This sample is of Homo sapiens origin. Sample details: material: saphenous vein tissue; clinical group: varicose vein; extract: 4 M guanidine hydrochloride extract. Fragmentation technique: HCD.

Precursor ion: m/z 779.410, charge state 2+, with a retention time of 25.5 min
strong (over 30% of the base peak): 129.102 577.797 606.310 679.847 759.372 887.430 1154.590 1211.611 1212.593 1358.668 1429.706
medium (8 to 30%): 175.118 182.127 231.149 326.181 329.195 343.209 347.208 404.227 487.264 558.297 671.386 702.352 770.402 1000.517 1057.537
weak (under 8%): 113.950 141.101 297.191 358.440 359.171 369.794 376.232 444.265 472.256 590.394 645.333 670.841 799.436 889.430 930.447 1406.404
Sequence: KAFGPGLQGGSAGSPAR 99%
Elemental formula: C67H108N22O21
Calculated monoisotopic mass: 1556.8059 Da
Share of listed intensity explained: 84%
Bonds covered: 14 of 16
From protein: Filamin-A (FLNA, P21333)
Residues: 1071-1087
Species: Homo sapiens
Neutral mass: 1556.805 Da
Fragment matches:
| m/z | ion |
|---|---|
| 175.12 | y1 |
| 182.13 | b2-H2O |
| 326.18 | y3-NH3 |
| 329.20 | b3-H2O |
| 343.21 | y3 |
| 347.21 | b3 |
| 359.17 | int(FGPG) |
| 376.23 | a4 |
| 404.23 | b4 |
| 487.26 | y5 |
| 558.30 | b6 |
| 577.80 | y13²⁺ |
| 606.31 | y14²⁺ |
| 645.33 | y7 |
| 670.84 | y15-H2O²⁺ |
| 671.39 | b7 |
| 679.85 | y15²⁺ |
| 702.35 | y8 |
| 759.37 | y9 |
| 770.40 | parent-H2O²⁺ |
| 799.44 | b8 |
| 887.43 | y10 |
| 1000.52 | b11 |
| 1057.54 | y12 |
| 1154.59 | y13 |
| 1211.61 | y14 |
| 1358.67 | y15 |
| 1429.71 | y16 |